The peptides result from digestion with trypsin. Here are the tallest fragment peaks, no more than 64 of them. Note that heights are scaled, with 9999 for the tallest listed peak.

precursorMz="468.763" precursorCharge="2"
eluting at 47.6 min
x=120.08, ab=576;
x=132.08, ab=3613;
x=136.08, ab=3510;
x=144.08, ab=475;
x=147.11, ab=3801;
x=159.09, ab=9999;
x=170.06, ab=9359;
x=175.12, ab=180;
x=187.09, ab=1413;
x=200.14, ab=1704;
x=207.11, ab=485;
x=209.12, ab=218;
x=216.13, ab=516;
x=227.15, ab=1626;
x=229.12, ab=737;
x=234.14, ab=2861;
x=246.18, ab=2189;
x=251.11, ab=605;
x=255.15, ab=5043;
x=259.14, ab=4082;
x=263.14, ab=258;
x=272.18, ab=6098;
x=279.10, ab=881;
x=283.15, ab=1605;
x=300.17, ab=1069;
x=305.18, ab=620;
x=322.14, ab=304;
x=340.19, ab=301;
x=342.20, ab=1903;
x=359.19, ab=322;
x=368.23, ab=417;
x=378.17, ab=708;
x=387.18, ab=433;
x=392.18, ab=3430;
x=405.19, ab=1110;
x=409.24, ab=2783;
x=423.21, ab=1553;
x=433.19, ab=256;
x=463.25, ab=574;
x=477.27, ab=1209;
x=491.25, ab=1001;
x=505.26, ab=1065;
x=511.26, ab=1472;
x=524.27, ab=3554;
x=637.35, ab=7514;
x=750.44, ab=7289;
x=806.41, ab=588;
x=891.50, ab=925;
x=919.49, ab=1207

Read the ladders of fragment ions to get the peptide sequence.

The precursor ion at m/z 468.763 carries charge 2+, so its neutral mass is 935.511 Da.

y series, read from the C-terminus, starting from water plus a proton (19.018):
y1 147.11: +128.09 = K
y2 246.18: +99.07 = V
y3 409.24: +163.06 = Y
y4 524.27: +115.03 = D
y5 637.35: +113.08 = L/I
y6 750.44: +113.09 = L/I
MH+ exceeds the last y ion by 186.08, corresponding to W

So the match is WLIDYVK, and its mass works out to 935.512 Da. These steps cannot tell L from I.

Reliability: 0.99
Peak identities: imm. Y 136.08 | y1 147.11 | imm. W 159.09 | ID internal 229.12 | y2 246.18 | YV internal 263.14 | a2 272.18 | DY internal 279.10 | b2 300.17 | LID internal 342.20 | DYV internal 378.17 | IDY internal 392.18 | y3 409.24 | IDYV internal 491.25 | LIDY internal 505.26 | y4 524.27 | y5 637.35 | y6 750.44